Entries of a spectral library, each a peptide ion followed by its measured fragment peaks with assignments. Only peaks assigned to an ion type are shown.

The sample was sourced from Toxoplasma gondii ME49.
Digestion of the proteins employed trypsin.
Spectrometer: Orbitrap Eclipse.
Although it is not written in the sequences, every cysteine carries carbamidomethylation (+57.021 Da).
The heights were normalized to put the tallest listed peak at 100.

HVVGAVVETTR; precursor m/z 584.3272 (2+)
picco 110.071: 26 "Imm-H"
picco 175.118: 6 "y1"
picco 209.139: 47 "a2"
picco 228.133: 3 "int. VGA"
picco 237.135: 33 "b2"
picco 318.193: 11 "b3-H2O"
picco 336.201: 3 "b3"
picco 377.220: 3 "y3"
picco 605.330: 3 "y5"
picco 704.393: 5 "y6"
picco 832.453: 27 "y8"
picco 931.522: 100 "y9"
picco 1030.588: 23 "y10"
Confidence in the match: high, 99%

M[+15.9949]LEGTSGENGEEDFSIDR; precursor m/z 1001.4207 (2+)
picco 175.119: 32 "y1"
picco 197.129: 19 "b2-CH4SO"
picco 233.132: 69 "a2"
picco 261.127: 56 "b2"
picco 290.146: 16 "y2"
picco 326.172: 21 "b3-CH4SO"
picco 383.195: 13 "b4-CH4SO"
picco 390.170: 53 "b3"
picco 403.232: 12 "y3"
picco 447.192: 7 "b4"
picco 490.264: 40 "y4"
picco 530.232: 7 "b5-H2O"
picco 548.244: 5 "b5"
picco 637.333: 65 "y5"
picco 752.361: 27 "y6"
picco 881.401: 29 "y7"
picco 1010.447: 18 "y8"
picco 1067.468: 63 "y9"
picco 1164.481: 14 "y10-NH3"
picco 1181.512: 75 "y10"
picco 1292.539: 10 "y11-H2O"
picco 1310.556: 19 "y11"
picco 1349.563: 6 "y12-H2O"
picco 1350.541: 7 "y12-NH3"
picco 1367.574: 87 "y12"
picco 1436.593: 14 "y13-H2O"
picco 1437.572: 10 "y13-NH3"
picco 1454.608: 100 "y13"
picco 1555.655: 30 "y14"
picco 1594.667: 18 "y15-H2O"
picco 1612.675: 96 "y15"
picco 1723.707: 21 "y16-H2O"
picco 1741.714: 43 "y16"
Confidence in the match: high, 99%